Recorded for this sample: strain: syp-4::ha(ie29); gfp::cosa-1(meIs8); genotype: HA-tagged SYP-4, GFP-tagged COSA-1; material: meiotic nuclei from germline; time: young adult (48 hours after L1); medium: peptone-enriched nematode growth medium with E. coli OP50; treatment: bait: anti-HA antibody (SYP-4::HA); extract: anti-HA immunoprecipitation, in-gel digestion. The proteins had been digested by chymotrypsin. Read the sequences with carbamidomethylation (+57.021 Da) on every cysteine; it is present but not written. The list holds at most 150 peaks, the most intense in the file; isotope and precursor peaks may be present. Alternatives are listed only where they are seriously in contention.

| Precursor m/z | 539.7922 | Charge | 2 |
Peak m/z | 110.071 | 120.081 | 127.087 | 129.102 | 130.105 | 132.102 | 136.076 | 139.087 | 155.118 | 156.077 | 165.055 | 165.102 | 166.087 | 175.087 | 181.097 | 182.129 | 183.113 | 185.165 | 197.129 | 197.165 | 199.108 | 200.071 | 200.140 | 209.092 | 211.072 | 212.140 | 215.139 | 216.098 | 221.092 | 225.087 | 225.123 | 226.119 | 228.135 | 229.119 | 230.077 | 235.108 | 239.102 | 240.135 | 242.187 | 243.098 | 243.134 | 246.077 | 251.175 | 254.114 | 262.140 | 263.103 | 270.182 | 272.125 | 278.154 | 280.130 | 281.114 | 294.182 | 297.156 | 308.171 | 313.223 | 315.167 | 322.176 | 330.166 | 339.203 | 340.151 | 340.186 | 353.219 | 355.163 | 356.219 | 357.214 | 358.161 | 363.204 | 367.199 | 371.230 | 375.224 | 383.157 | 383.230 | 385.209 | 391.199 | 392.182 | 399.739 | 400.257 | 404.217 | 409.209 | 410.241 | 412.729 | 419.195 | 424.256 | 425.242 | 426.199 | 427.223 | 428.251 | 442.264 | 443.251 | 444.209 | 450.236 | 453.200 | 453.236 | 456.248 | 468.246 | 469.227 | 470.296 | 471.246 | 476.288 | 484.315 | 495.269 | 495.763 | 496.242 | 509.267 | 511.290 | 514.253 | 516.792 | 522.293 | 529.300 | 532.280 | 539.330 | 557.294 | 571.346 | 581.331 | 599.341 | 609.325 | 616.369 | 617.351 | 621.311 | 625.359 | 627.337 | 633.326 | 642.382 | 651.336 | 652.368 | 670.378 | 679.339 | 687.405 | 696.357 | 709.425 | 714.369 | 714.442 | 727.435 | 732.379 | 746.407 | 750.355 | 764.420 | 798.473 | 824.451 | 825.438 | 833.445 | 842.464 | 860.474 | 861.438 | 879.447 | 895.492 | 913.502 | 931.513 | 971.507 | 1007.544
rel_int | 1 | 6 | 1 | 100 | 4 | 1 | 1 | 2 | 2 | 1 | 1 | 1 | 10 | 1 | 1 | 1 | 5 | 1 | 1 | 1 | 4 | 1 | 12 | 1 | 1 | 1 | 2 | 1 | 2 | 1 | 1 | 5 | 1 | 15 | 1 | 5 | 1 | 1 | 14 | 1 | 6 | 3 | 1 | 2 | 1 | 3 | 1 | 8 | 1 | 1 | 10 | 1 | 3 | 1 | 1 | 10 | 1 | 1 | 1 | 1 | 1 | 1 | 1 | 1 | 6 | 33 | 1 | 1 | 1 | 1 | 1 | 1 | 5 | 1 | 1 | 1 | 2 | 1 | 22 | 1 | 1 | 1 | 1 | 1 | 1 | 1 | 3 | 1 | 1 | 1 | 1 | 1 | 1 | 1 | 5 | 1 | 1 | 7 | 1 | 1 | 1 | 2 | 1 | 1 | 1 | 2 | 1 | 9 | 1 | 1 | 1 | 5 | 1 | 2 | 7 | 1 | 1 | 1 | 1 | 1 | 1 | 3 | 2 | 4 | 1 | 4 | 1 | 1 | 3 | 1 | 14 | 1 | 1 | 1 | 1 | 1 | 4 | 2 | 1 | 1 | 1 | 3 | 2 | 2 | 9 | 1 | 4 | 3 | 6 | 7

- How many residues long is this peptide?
  Residue count: 9.

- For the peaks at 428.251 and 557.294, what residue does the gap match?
  The interval measures 129.043 and matches glutamate (E), residue mass 129.043.

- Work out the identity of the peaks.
  166.087 is y1 +F; 281.114 is y2 +D; 409.209 is y3 +K; 522.293 is y4 +L; 651.336 is y5 +E; 764.420 is y6 +L; 879.447 is y7 +D; 1007.544 is y8 +K; 200.140 is b2 +AK; 315.167 is b3 +D; 428.251 is b4 +L; 557.294 is b5 +E; 670.378 is b6 +L; 798.473 is b7 +K; 399.739 is b7++; 913.502 is b8 +D; 263.103 is y2-H2O; 391.199 is y3-H2O; 392.182 is y3-NH3; 633.326 is y5-H2O; 746.407 is y6-H2O; 861.438 is y7-H2O; 495.269 is y8-H2O++; 495.763 is y8-NH3++; 182.129 is b2-H2O; 183.113 is b2-NH3; 297.156 is b3-H2O; 410.241 is b4-H2O; 652.368 is b6-H2O; 895.492 is b8-H2O; 400.257 is a4; 529.300 is a5; 642.382 is a6; 340.151 is int DLE-H2O; 353.219 is int ELK-H2O; 356.219 is int LEL; 357.214 is int KDL; 358.161 is int DLE; 371.230 is int ELK; 471.246 is int DLEL; 484.315 is int LELK; 120.081 is imm. F

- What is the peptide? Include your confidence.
  AKDLELKDF (0.99)

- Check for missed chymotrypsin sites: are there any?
  Count: 2. Location: after L4 and L6.

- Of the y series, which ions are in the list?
  y1, y2, y3, y4, y5, y6, y7 and y8.

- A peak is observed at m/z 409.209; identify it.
  The peak at m/z 409.209 is y3: the last 3 residues (KDF), charge 1+.

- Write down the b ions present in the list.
  b2, b3, b4, b5, b6, b7 and b8.